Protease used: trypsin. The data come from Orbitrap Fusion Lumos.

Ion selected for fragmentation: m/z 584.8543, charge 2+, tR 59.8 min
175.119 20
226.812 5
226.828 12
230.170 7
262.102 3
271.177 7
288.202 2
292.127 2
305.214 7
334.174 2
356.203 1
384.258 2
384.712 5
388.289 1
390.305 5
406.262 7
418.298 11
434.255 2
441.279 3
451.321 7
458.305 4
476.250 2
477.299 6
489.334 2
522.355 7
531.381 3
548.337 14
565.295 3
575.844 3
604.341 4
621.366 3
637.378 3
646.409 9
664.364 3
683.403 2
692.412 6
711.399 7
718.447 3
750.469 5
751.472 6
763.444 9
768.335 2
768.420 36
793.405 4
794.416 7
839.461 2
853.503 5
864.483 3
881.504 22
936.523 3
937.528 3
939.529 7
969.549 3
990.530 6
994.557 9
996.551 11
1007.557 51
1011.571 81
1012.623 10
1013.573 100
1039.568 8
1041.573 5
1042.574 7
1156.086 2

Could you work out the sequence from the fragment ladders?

Converting the precursor at m/z 584.8543 (2+) to neutral mass gives 1167.694 Da.

In the y series, reading runs from the C-terminus and begins at water plus a proton (19.018):
y1 175.119: +156.101 = R
y2 288.202: +113.083 = L/I
y4 458.305: +170.103 = possibly A + V, or G + L/I
y5 621.366: +163.061 = Y
y6 692.412: +71.046 = A
y7 763.444: +71.032 = A
From the final y ion to the full peptide (MH+): 405.26 = T with the terminal +304.21

In the b series, reading runs from the N-terminus and begins at a proton (1.007):
b1 406.262: +405.255 = T with the terminal +304.21
b2 477.299: +71.037 = A
b3 548.337: +71.038 = A
b4 711.399: +163.062 = Y
b5 768.420: +57.021 = G
b6 881.504: +113.084 = L/I
MH+ minus water minus the last b ion: 269.19 = possibly L/I + R

The peptide that matches is (tmtpro)-TAAYGLLR, with a calculated mass of 1167.694 Da. These steps cannot tell L from I.

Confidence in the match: high
Explained peaks: y(1) = 175.119, y(2)-NH3 = 271.177, y(2) = 288.202, int. AYG = 292.127, whole tag = 305.214, int. YGL = 334.174, y(3)-NH3 = 384.258, b(1) = 406.262, y(4)-NH3 = 441.279, y(4) = 458.305, b(2) = 477.299, b(3) = 548.337, precursor-H2O(2+) = 575.844, y(5)-NH3 = 604.341, y(5) = 621.366, a(4) = 683.403, y(6) = 692.412, b(4) = 711.399, y(7) = 763.444, b(5) = 768.420, b(6) = 881.504